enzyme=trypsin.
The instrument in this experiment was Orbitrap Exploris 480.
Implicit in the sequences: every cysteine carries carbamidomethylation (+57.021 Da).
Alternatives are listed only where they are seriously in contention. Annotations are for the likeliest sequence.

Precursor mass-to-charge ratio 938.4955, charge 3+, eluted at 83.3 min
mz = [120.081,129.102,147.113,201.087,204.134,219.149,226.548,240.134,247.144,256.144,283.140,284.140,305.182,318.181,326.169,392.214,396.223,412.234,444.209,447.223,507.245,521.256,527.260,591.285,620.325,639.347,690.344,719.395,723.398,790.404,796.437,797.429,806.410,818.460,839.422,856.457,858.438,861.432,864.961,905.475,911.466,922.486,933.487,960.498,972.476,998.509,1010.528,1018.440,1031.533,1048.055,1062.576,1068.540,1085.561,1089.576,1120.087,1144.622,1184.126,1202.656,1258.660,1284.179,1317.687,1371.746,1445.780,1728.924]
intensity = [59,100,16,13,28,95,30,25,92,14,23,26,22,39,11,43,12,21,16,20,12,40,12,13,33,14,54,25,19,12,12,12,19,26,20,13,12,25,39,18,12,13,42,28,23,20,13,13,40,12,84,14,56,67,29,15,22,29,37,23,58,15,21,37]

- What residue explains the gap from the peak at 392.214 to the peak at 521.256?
  The observed gap, 129.042, agrees with the residue mass of glutamate (E), 129.043.

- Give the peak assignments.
    120.081 imm F
  129.102 y1-18
  147.113 y1
  201.087 internal AE
  204.134 y2
  219.149 a2
  247.144 b2
  256.144 internal PW-28
  283.140 internal PAN
  284.140 internal PW
  305.182 y3
  318.181 b3
  392.214 y4
  396.223 internal PANL
  412.234 internal PWK
  444.209 internal AEKD
  447.223 b4
  521.256 y5
  527.260 internal PWKD
  620.325 y6
  690.344 b6
  719.395 y7
  723.398 y14^2
  806.410 b14^2
  818.460 y8
  858.438 b8
  864.961 y16^2
  905.475 y25^3
  933.487 y9
  972.476 b9
  998.509 b18^2
  1048.055 b19^2
  1062.576 y20^2
  1068.540 b10-17
  1085.561 b10
  1089.576 y11
  1120.087 y21^2
  1184.126 y22^2
  1202.656 y12
  1284.179 y24^2
  1317.687 y13
  1445.780 y14
  1728.924 y16

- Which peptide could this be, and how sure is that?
  VFAEKDPANLPWKDLGVDVVVESTGK (0.99)
Likely also present: LTEYINLAVAQASEEVK, 2+, precursor 939.50. Ions: b4 507.245, y8 861.432, y9 960.498, y10 1031.533, y11 1144.622, y12 1258.660, y13 1371.746